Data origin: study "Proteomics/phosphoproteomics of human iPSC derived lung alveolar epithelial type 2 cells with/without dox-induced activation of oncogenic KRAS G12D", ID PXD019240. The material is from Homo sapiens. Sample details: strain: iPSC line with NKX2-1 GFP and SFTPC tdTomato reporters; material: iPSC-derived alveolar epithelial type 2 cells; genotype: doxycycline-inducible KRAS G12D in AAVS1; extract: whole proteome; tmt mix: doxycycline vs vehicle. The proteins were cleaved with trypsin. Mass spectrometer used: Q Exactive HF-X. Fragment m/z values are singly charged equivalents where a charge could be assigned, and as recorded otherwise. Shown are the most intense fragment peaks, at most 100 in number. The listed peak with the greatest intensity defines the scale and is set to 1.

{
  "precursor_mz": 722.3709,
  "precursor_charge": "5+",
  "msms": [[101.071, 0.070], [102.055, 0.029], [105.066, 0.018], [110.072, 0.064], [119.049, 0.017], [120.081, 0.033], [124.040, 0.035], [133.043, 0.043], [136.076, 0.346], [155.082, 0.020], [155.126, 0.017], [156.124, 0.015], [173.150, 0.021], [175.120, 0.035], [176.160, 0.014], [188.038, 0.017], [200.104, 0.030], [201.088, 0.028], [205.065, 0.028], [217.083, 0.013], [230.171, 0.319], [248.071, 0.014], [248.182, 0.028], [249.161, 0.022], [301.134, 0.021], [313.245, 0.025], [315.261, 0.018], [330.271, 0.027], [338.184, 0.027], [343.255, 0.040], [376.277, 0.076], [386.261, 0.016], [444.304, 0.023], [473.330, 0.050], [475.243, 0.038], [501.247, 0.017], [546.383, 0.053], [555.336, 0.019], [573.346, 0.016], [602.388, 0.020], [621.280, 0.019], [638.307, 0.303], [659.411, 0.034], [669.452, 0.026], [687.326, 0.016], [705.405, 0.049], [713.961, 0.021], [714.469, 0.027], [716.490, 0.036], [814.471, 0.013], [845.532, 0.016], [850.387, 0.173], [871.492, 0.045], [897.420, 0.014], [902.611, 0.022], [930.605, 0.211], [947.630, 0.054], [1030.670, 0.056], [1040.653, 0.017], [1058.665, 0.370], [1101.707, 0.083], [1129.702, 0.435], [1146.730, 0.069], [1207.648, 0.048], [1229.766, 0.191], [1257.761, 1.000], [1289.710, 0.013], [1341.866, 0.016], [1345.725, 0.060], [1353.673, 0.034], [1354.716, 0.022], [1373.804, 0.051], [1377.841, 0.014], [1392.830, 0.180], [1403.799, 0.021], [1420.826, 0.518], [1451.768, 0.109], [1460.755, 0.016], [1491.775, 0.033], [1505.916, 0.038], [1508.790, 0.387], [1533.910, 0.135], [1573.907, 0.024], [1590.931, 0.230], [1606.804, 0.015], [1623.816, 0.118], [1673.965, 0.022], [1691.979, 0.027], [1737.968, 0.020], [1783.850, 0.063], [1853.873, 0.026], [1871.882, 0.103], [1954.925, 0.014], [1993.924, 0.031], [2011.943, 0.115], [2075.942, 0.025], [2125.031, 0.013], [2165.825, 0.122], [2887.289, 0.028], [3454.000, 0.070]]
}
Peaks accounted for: y2+ (338.18); y3+ (501.25); y4+ (638.31); y6+ (850.39); y7+ (1207.65); y8+ (1354.72); y9+ (1451.77); y10+ (1508.79); y11+ (1623.82); y12+ (1783.85); b1+ (343.26); b2+ (444.30); b3+ (573.35); b4+ (930.61); b5+ (1058.67); b6+ (1129.70); b7+ (1257.76); b8+ (1420.83); b9+ (1533.91); b10+ (1590.93); b11+ (1737.97); y4-NH3+ (621.28); y10-NH3+ (1491.78); y11-NH3+ (1606.80); b3-H2O+ (555.34); b5-H2O+ (1040.65); b8-NH3+ (1403.80); b10-NH3+ (1573.91); b11-CH4SO+ (1673.97); a1+ (315.26); a4+ (902.61); a5+ (1030.67); a6+ (1101.71); a7+ (1229.77); a8+ (1392.83); a9+ (1505.92); int(GP) (155.08); int(QA) (200.10); int(GM[Oxidation]) (205.07); int(SC[Carbamidomethyl]) (248.07); int(HY) (301.13); int(PFK[TMT6plex]) (602.39); int(GPFK[TMT6plex]) (659.41); int(PFK[TMT6plex]PD) (814.47); imm(Q) (101.07); imm(E) (102.06); imm(H) (110.07); imm(F) (120.08); imm(C(cam)) (133.04); imm(Y) (136.08); whole tag (230.17)
Rank 1: [TMT6plex]-LTEK[TMT6plex]QAQYLGM[Oxidation]SC[Carbamidomethyl]DGPFK[TMT6plex]PDHYRY (0.99)
Modified residues: a TMT 6/10/11-plex tag on the N-terminus, a TMT 6/10/11-plex tag on K4, oxidation on M11, carbamidomethylation on C13 and a TMT 6/10/11-plex tag on K18 | Molecular formula: C153[13C]12H250N37[15N]3O46S2 | Calculated monoisotopic mass: 3606.8208 Da | Explained intensity: 78% | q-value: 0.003 | Protein match: Adenosylhomocysteinase (AHCY, P23526) | Residues: 409-432 | Protein's organism: Homo sapiens | Precursor neutral mass: 3606.818 Da